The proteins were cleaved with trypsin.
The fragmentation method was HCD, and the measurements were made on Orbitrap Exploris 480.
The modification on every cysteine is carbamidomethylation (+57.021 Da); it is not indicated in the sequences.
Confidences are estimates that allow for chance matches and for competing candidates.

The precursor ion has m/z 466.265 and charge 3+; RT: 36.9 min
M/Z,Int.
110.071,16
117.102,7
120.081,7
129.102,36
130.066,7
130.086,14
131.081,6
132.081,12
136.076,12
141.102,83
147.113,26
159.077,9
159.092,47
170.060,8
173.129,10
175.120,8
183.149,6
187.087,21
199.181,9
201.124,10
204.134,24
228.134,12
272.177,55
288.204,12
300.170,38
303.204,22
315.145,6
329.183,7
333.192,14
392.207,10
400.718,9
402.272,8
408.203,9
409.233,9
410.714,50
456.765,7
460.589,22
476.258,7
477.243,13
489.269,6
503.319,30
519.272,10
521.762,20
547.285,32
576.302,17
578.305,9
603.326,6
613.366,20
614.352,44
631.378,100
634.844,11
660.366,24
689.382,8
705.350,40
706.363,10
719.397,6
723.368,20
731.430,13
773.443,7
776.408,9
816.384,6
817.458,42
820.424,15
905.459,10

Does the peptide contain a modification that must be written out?
No reportable modification.

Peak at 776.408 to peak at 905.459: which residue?
A gap of 129.051 fits glutamate (E), residue mass 129.043.

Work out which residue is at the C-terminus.
The residue is lysine (K).

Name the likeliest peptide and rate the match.
1. KLIHEGCLLWK, 99%

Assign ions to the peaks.
147.113 is y1 | 333.192 is y2 | 719.397 is y5 | 776.408 is y6 | 905.459 is y7 | 521.762 is y8²⁺ | 578.305 is y9²⁺ | 634.844 is y10²⁺ | 476.258 is b8²⁺ | 129.102 is y1-H2O | 130.086 is y1-NH3 | 820.424 is b7-H2O | 410.714 is b7-H2O²⁺ | 460.589 is precursor-NH3³⁺ | 110.071 is imm(H) | 159.092 is imm(W)
Probable second peptide in the scan: LWQTVVGK, charge 2, m/z 465.77; its peaks: 204.134 is y2 | 300.170 is b2 | 303.204 is y3 | 402.272 is y4 | 503.319 is y5 | 631.378 is y6 | 817.458 is y7